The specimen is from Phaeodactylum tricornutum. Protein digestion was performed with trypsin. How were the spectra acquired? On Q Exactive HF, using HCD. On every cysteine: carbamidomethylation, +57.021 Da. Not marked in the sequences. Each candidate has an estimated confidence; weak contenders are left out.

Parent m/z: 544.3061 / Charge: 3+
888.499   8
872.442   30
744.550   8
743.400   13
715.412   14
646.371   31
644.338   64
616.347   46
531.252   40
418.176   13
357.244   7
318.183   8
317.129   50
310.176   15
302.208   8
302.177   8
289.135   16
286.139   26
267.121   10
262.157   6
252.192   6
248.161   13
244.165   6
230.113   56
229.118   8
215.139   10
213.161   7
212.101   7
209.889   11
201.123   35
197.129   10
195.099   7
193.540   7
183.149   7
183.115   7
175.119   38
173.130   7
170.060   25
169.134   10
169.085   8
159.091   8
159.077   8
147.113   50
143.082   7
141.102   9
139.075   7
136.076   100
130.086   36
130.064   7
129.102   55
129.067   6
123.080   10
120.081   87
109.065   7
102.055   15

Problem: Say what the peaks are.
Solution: 147.113 is y1 +K, 248.161 is y2 +T, 646.371 is y6, 888.499 is y8 +EI, 531.252 is b5, 644.338 is b6 +L, 743.400 is b7 +V, 872.442 is b8 +E, 129.102 is y1-H2O, 130.086 is y1-NH3, 715.412 is a7, 286.139 is internal-IGD, 102.055 is imm E

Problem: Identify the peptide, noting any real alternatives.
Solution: RTESGLVEIGDIITK 0.99

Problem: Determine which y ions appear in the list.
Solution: y1, y2, y6 and y8.